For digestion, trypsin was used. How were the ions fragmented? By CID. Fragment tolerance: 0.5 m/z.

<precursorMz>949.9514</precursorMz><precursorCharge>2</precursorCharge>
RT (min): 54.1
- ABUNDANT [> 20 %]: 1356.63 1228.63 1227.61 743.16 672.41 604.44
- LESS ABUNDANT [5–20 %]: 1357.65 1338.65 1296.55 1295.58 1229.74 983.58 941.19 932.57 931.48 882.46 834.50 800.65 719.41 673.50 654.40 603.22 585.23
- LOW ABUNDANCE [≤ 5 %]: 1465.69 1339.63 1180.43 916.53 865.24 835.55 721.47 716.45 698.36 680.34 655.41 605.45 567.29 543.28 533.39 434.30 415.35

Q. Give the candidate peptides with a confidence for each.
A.
  GIEDKEPFTYDAVQMR (confidence 99%)

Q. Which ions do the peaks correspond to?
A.
415.35	b4
434.30	y3
533.39	y4
543.28	b5
604.44	y5
605.45	y5 iso1
654.40	b6-H2O
672.41	b6
673.50	b6 iso1
719.41	y6
743.16	y12++
800.65	y13++
882.46	y7
916.53	b8
941.19	parent-H2O++
983.58	y8
1227.61	y10
1228.63	y10 iso1
1295.58	b11
1296.55	b11 iso1
1356.63	y11
1357.65	y11 iso1
1465.69	b13

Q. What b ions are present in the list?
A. b4, b5, b6, b8, b11 and b13.

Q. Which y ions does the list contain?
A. y3, y4, y5, y6, y7, y8, y10, y11, y12 and y13.

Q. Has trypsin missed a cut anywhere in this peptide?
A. Missed after K5; count 1.

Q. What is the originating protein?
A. PEST proteolytic signal-containing nuclear protein (CGI_10014314, K1QHH8), residues 534 to 549; it is shared, with other genes numbering 1.